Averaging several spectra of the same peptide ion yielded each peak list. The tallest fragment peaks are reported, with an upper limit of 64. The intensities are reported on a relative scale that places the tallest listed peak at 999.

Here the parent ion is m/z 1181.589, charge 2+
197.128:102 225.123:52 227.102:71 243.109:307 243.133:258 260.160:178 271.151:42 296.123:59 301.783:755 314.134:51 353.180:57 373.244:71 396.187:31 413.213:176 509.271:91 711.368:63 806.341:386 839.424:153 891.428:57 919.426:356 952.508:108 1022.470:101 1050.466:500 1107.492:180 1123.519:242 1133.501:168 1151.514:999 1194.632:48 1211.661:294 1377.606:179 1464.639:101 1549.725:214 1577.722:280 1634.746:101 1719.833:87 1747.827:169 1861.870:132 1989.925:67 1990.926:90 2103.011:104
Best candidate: NRENYEIMTPESIGLNQIQL
ID confidence: 0.99
Close rivals: nothing close
Molecular formula: C101H164N28O35S
Backbone bonds with an ion: 13 of 19
Protein match: 2-isopropylmalate synthase (leuA, P09151)
Position in protein: 307-326
Organism: Escherichia coli
Annotation:
y2	260.160
y3	373.244
y11	1211.661
b2	271.151
b6	806.341
b7	919.426
b8	1050.466
b9	1151.514
b11	1377.606
b12	1464.639
b13	1577.722
b14	1634.746
b15	1747.827
b16	1861.870
b17	1989.925
b18	2103.011
y2-17	243.133
y11-17	1194.632
b9-18	1133.501
a7	891.428
a8	1022.470
a9	1123.519
a13	1549.725
a15	1719.833
internal PE	227.102
internal NQ	243.109
internal PES-18	296.123
internal PES	314.134
internal GLNQ	413.213
b17 M+1	1990.926

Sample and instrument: Sample: Escherichia coli. Fragmentation | HCD.